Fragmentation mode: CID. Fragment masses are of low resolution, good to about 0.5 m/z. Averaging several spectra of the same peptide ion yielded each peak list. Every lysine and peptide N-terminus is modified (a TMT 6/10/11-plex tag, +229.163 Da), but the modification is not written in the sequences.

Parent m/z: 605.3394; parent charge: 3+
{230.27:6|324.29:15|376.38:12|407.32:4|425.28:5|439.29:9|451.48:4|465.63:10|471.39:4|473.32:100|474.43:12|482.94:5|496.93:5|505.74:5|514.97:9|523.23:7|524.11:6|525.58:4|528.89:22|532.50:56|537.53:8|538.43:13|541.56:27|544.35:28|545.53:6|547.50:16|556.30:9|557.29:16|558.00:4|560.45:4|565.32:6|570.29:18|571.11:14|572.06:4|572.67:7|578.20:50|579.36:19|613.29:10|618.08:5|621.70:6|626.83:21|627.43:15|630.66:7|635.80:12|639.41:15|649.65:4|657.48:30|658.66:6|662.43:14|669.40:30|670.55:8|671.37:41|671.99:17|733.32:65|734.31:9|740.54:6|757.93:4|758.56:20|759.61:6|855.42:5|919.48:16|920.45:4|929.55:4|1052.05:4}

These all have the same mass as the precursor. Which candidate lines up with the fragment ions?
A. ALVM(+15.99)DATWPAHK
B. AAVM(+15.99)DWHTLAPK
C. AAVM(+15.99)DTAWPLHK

The answer is AAVM(+15.99)DWHTLAPK, option B. Matched b and y ions stand at 2 for A, 15 for B and 7 for C.

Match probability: 99%
Ions assigned: y1 = 376.38, y6-H2O(2+) = 439.29, b3 = 471.39, y2 = 473.32, y2 13C = 474.43, b7(2+) = 528.89, y7-H2O(2+) = 532.50, y7(2+) = 541.56, y3 = 544.35, y3 13C = 545.53, b8-H2O(2+) = 570.29, b9-H2O(2+) = 626.83, b9(2+) = 635.80, y4-H2O = 639.41, y4 = 657.48, y4 13C = 658.66, b10-H2O(2+) = 662.43, b10(2+) = 671.37, b5 = 733.32, b5 13C = 734.31, y5-H2O = 740.54, y5 = 758.56, y5 13C = 759.61, b6 = 919.48, b6 13C = 920.45